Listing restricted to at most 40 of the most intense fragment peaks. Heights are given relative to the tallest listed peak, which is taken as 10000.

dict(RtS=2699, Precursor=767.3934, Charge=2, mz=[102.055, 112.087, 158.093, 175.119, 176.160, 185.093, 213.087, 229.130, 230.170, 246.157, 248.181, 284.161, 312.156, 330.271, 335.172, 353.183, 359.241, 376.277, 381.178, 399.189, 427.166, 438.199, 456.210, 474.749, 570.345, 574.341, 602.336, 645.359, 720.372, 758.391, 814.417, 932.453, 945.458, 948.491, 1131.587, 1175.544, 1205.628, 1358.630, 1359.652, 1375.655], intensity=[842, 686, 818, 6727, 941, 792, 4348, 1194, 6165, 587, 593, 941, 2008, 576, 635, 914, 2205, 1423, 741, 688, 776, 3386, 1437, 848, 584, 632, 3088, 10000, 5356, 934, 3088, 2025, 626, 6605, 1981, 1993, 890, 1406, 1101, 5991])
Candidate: [+42.0106]-SDK[+229.1629]PDMTEIAR 99%
Error: +1.0 ppm
Explained intensity: 61%
Bond coverage: 7 of 10
Source protein: Thymosin beta (A0A669EI04)
Location: 2-12
Taxon: Oreochromis niloticus
Precursor neutral mass: 1532.772 Da
Stretches of unproven order: S1-D2, P4-D5, T7-E8
Matched peaks:
102.055  a1
112.087  Imm-R-NH3
158.093  y1-NH3
175.119  y1
185.093  int(PD-CO)
213.087  int(PD)
229.130  y2-NH3
230.170  tag ion
246.157  y2
359.241  y3
570.345  int(DK[+229.1629]P)
574.341  a3
602.336  b3
645.359  y9^2
720.372  y6
758.391  prec-H2O^2
814.417  b5
932.453  y8
945.458  b6
1175.544  b8

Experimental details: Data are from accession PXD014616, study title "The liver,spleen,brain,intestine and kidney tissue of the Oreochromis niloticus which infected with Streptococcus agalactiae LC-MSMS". Organism of origin: Oreochromis niloticus niloticus. Sample conditions: fraction: 5. enzyme=trypsin. The instrument in this experiment was Q Exactive; ions were fragmented by HCD.